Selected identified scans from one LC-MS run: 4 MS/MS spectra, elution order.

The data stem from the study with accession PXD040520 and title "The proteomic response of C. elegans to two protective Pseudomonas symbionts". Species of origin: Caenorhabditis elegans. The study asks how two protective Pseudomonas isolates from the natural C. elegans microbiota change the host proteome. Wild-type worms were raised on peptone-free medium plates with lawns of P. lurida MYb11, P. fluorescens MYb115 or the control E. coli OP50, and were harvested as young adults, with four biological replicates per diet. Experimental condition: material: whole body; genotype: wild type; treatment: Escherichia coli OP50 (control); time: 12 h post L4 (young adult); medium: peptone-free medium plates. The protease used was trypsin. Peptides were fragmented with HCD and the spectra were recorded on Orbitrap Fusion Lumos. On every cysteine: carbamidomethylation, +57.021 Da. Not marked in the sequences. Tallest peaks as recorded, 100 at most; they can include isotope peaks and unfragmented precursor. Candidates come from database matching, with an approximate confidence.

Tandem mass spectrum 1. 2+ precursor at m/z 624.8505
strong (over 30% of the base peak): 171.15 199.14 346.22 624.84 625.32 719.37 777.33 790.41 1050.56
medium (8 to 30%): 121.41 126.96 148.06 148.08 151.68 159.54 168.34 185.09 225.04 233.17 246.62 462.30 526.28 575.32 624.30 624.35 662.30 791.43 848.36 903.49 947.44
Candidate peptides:
1. VVFIASGKDQGK: 90%
Modifications: none
Mass error: -0.8 ppm
Bond coverage: 5 of 11
Measured neutral mass: 1247.686 Da
Fragment ions: {"575.32": "y5", "719.37": "y7", "790.41": "y8", "903.49": "y9", "1050.56": "y10", "199.14": "b2", "346.22": "b3", "171.15": "a2"}

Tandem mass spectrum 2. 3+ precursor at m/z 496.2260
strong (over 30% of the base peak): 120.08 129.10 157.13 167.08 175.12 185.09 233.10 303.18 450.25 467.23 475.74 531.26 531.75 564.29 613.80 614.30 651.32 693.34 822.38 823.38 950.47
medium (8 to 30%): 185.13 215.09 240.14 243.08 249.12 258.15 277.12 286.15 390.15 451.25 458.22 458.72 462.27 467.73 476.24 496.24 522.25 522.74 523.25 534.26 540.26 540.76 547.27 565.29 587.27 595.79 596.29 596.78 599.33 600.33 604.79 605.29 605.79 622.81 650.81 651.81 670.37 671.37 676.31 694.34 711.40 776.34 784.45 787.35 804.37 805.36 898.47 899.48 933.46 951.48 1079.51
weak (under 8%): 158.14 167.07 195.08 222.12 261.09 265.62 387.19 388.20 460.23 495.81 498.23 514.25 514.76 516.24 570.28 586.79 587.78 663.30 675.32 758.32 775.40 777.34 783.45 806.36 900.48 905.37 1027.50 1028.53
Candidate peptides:
1. EMFEKEENFQR: 99%
Modifications: none
Mass error: +0.2 ppm
Bond coverage: 9 of 10
Measured neutral mass: 1485.656 Da
Fragment ions: {"175.12": "y1", "303.18": "y2", "450.25": "y3", "564.29": "y4", "693.34": "y5", "822.38": "y6", "950.47": "y7", "475.74": "y7++", "1079.51": "y8", "540.26": "y8++", "613.80": "y9++", "261.09": "b2", "286.15": "y2-NH3", "547.27": "y4-NH3", "675.32": "y5-H2O", "676.31": "y5-NH3", "804.37": "y6-H2O", "805.36": "y6-NH3", "933.46": "y7-NH3", "467.23": "y7-NH3++", "531.26": "y8-H2O++", "604.79": "y9-H2O++", "605.29": "y9-NH3++", "243.08": "b2-H2O", "390.15": "b3-H2O", "776.34": "b6-H2O", "905.37": "b7-H2O", "233.10": "a2", "240.14": "EK-H2O internal", "249.12": "FE-CO internal", "258.15": "EK internal", "277.12": "FE internal", "534.26": "FEKE internal", "120.08": "Imm-F", "451.25": "y3 13C", "467.73": "y7-NH3++ 13C", "476.24": "y7++ 13C", "531.75": "y8-H2O++ 13C", "540.76": "y8++ 13C", "565.29": "y4 13C", "605.79": "y9-NH3++ 13C", "614.30": "y9++ 13C", "694.34": "y5 13C", "806.36": "y6-NH3 13C", "823.38": "y6 13C", "951.48": "y7 13C"}
Likely also present: AIGSEEDLAHSSIR [z=3] - b2 185.13, y4 462.27, b6 587.27, y5 599.33, y6 670.37, y7 783.45, y8 898.47

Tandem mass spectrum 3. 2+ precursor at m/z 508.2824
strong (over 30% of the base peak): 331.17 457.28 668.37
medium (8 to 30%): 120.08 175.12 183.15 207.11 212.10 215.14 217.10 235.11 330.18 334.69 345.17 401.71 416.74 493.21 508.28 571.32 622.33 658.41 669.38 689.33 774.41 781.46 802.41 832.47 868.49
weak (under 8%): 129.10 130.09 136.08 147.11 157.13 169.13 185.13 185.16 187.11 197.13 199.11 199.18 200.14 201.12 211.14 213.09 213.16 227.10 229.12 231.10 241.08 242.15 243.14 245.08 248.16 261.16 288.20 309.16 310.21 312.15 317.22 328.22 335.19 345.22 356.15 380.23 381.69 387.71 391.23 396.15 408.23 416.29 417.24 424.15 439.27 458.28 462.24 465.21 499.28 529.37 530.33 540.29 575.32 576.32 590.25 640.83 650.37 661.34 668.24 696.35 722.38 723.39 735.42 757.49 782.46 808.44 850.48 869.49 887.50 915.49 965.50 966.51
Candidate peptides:
1. FSLPNPVGGK: 99%
Modifications: none
Mass error: +0.4 ppm
Bond coverage: 7 of 9
Measured neutral mass: 1014.550 Da
Fragment ions: {"147.11": "y1", "261.16": "y3", "457.28": "y5", "571.32": "y6", "668.37": "y7", "334.69": "y7++", "781.46": "y8", "391.23": "y8++", "868.49": "y9", "235.11": "b2", "129.10": "y1-H2O", "130.09": "y1-NH3", "187.11": "y2-NH3", "850.48": "y9-H2O", "217.10": "b2-H2O", "330.18": "b3-H2O", "207.11": "a2", "508.28": "prec++", "309.16": "PNP internal", "408.23": "PNPV internal", "120.08": "Imm-F", "335.19": "y7++ 13C", "458.28": "y5 13C", "669.38": "y7 13C", "782.46": "y8 13C", "869.49": "y9 13C"}

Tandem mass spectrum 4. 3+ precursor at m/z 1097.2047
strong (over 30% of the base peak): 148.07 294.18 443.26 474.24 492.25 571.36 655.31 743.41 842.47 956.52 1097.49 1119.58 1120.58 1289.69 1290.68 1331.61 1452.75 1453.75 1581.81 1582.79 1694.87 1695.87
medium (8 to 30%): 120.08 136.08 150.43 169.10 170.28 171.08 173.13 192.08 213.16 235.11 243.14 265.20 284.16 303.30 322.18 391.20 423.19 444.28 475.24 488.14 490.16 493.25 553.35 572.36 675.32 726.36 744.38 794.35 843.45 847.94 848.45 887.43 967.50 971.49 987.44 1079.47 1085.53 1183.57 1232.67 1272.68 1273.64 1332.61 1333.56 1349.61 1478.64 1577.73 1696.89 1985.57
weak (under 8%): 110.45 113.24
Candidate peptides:
1. QPLSTYAVENMDFVLEYGLYNVGDKPAQK: 90%
Modifications: none
Mass error: -2.7 ppm
Bond coverage: 12 of 28
Measured neutral mass: 3288.592 Da
Fragment ions: {"443.26": "y4", "571.36": "y5", "743.41": "y7", "842.47": "y8", "956.52": "y9", "1119.58": "y10", "1232.67": "y11", "1289.69": "y12", "1452.75": "y13", "1581.81": "y14", "1694.87": "y15", "847.94": "y15++", "1349.61": "b12", "1272.68": "y12-NH3", "322.18": "b3-NH3", "971.49": "b9-H2O", "1085.53": "b10-H2O", "1331.61": "b12-H2O", "1577.73": "b14-H2O", "169.10": "PA internal", "213.16": "VL internal", "235.11": "YA internal", "243.14": "LE internal", "391.20": "LYN internal", "423.19": "STYA internal", "490.16": "ENMD internal", "120.08": "Imm-F", "136.08": "Imm-Y", "572.36": "y5 13C", "848.45": "y15++ 13C", "1120.58": "y10 13C", "1290.68": "y12 13C", "1332.61": "b12-H2O 13C", "1453.75": "y13 13C", "1695.87": "y15 13C", "1696.89": "y15 13C2"}